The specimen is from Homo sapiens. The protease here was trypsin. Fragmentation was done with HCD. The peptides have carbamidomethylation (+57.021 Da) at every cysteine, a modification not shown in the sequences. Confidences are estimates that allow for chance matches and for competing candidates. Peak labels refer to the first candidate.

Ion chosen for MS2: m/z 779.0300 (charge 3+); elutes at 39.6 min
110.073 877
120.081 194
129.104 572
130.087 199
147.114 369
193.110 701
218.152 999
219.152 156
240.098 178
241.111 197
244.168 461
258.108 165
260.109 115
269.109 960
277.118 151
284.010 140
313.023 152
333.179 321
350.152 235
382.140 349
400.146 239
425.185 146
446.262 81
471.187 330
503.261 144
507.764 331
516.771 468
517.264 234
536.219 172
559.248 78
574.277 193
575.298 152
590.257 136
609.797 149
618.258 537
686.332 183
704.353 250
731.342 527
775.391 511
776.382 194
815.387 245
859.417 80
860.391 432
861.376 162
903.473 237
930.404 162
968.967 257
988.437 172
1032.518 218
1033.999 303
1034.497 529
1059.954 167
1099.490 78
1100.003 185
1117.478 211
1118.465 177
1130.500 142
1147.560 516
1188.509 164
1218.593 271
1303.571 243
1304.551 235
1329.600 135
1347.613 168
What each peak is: 147.114 is y1 | 218.152 is y2 | 333.179 is y3 | 446.262 is y4 | 575.298 is y5 | 704.353 is y6 | 775.391 is y7 | 903.473 is y8 | 1032.518 is y9 | 516.771 is y9++ | 1147.560 is y10 | 574.277 is y10++ | 1218.593 is y11 | 609.797 is y11++ | 1347.613 is y12 | 859.417 is y15++ | 1033.999 is y18++ | 1099.490 is y19++ | 269.109 is b2 | 400.146 is b3 | 471.187 is b4 | 618.258 is b5 | 731.342 is b6 | 860.391 is b7 | 988.437 is b8 | 1117.478 is b9 | 559.248 is b9++ | 1188.509 is b10 | 1303.571 is b11 | 129.104 is y1-H2O | 130.087 is y1-NH3 | 686.332 is y6-H2O | 507.764 is y9-H2O++ | 1130.500 is y10-NH3 | 1329.600 is y12-H2O | 382.140 is b3-H2O | 241.111 is a2 | 590.257 is a5 | 240.098 is int. EQ-H2O | 258.108 is int. EQ | 110.073 is Imm-H | 120.081 is Imm-F | 219.152 is y2 iso1 | 1034.497 is y18++ iso1
Call: HMMAFIEQEAN(+0.98)EKAEEIDAK (near certain)
Modified residues: deamidation on N11
Formula: C99H155N25O36S2
Calculated monoisotopic mass: 2334.0508 Da
Error: +7.4 ppm
Bond coverage: 19 of 19
Measured neutral mass: 2334.068 Da